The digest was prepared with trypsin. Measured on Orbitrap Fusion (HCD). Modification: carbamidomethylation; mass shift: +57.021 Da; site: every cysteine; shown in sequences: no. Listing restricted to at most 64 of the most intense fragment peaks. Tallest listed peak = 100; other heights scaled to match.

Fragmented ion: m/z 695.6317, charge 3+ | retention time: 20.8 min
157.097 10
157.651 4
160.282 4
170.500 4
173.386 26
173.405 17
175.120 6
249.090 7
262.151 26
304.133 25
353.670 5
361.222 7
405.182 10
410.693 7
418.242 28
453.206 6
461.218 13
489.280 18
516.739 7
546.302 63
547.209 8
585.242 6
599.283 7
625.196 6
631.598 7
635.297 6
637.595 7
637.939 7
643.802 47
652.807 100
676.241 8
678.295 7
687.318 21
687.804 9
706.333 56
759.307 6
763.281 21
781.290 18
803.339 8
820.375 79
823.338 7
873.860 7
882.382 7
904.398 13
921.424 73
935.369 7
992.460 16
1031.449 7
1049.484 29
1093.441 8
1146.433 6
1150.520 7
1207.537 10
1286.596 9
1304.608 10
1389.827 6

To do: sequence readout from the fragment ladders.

The precursor ion (m/z 695.6317, charge 3+) has a neutral mass of 2083.873 Da.

Reading the y ions from the C-terminus, with water plus a proton (19.018) as the start:
y1 175.120: +156.102 = R
y2 262.151: +87.031 = S
y3 361.222: +99.071 = V
y4 418.242: +57.020 = G
y5 489.280: +71.038 = A
y6 546.302: +57.022 = G
y7 706.333: +160.031 = C(+57.02)
y8 820.375: +114.042 = N
y9 921.424: +101.049 = T
y10 992.460: +71.036 = A
y11 1049.484: +57.024 = G
y12 1150.520: +101.036 = T
y14 1304.608: +154.088 = a gap consistent with G + P
From: last y ion; to: whole peptide (MH+); difference: 780.27 = an unread stretch

b ladder as read from the N-terminus, with a proton (1.007) as the base:
b 157.097: +156.090 = a gap consistent with R, or G + V
b 304.133: +147.036 = M(+15.99)
b 405.182: +101.049 = T
b 781.290: +376.108 = an unread stretch
b 935.369: +154.079 = a gap consistent with G + P
b 1093.441: +158.072 = a gap consistent with A + S, or G + T

So far the sequence reads <156.090>M[+15.9949]T<376.108><154.079>TGATNCGAGVSR, with masses in place of the unread parts.

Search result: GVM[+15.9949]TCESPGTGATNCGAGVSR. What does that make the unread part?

- GV: calculated 156.090, observed 156.090
- C[+57.0215]ES: calculated 376.105, observed 376.108
- PG: calculated 154.074, observed 154.079
Total: 2083.872 Da calculated, 2083.873 Da from the precursor.

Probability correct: 99%
Fragment annotation:
y14²⁺	652.807
y8	820.375
y9	921.424
y6	546.302
y7	706.333
y14-H2O²⁺	643.802
y11	1049.484
y4	418.242
y2	262.151
b3	304.133
b7-H2O	763.281
y15-H2O²⁺	687.318
b7	781.290
y5	489.280
y10	992.460
y9²⁺	461.218
y9-NH3	904.398
y14	1304.608
b2	157.097
b4	405.182
y15-NH3²⁺	687.804
y14-H2O	1286.596
b5-H2O	547.209
b11	1093.441
b6-H2O	676.241
y8²⁺	410.693
internal M[+15.9949]T	249.090
y12	1150.520
y18-H2O²⁺	882.382
y3	361.222
b9	935.369
y1	175.120
y7²⁺	353.670